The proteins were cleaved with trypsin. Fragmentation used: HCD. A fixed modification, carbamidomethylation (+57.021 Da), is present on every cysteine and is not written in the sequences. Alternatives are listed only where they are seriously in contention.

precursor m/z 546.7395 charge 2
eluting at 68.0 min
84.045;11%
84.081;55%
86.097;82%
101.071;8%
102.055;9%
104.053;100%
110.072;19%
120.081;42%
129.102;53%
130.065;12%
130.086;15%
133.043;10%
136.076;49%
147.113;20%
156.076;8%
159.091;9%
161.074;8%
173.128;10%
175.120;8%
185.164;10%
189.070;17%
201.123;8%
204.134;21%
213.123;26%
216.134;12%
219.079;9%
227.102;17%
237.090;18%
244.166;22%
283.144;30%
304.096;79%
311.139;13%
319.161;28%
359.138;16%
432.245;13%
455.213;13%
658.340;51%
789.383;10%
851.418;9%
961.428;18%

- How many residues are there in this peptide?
  Residues: 10.

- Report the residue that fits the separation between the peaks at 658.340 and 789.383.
  Gap 131.043: methionine (M), residue mass 131.040.

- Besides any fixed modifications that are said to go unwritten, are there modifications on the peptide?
  Yes, the peptide is modified: deamidation on N8.

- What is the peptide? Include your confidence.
  MGDMPEIN[Deamidated]GK
Certainty: 0.99
Other candidates: n/a

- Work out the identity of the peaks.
  imm M 104.053
imm L/I 86.097
b3 304.096
imm K-NH3 84.081
y1-H2O 129.102
y6 658.340
y3 319.161
y2 204.134
y1 147.113
y9 961.428
b2 189.070
internal PE 227.102
y1-NH3 130.086
y4 432.245
internal PEIN[Deamidated] 455.213
imm E-H2O 84.045
y7 789.383
imm E 102.055
a2 161.074

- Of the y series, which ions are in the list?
  y1, y2, y3, y4, y6, y7 and y9.